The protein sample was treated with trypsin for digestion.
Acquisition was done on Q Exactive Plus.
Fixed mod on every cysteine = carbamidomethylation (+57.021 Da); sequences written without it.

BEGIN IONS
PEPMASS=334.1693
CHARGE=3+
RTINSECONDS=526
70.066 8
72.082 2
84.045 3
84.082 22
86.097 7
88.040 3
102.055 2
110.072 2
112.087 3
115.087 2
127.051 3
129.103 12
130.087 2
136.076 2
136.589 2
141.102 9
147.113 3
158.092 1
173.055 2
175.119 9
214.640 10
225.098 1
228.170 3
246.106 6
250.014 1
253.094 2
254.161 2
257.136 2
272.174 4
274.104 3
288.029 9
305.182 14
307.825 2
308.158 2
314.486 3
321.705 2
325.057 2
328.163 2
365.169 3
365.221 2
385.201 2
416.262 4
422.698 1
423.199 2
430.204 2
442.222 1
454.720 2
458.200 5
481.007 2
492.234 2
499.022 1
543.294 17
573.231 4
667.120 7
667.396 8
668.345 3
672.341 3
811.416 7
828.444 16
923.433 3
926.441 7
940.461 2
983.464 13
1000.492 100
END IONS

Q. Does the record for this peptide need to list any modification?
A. No modification to report.

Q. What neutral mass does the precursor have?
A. Neutral mass = 3 × (m/z − 1.00728) = 999.486 Da.

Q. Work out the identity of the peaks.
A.
- precursor, 1000.49
- y4, 543.29
- y6, 828.44
- y3(2+), 214.64
- y1, 175.12
- imm(P), 70.07
- y7-NH3, 926.44
- y6-NH3, 811.42
- b4, 458.20
- y2, 272.17
- b5, 573.23
- imm(R-NH3), 112.09
- imm(D), 88.04
- y5, 672.34
- imm(E-H2O), 84.05
- b6(2+), 365.17
- imm(E), 102.06
- y2-H2O, 254.16
- a4, 430.20
- y2(2+), 136.59
- precursor-H2O(3+), 328.16
- b2, 173.06
- y1-NH3, 158.09

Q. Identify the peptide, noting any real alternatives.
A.
- GDREDRPR - 99%

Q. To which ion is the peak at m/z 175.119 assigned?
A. Assignment for m/z 175.119: y1, i.e. the last residue (R), charge 1+.

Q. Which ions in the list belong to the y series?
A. y1, y2, y3, y4, y5 and y6.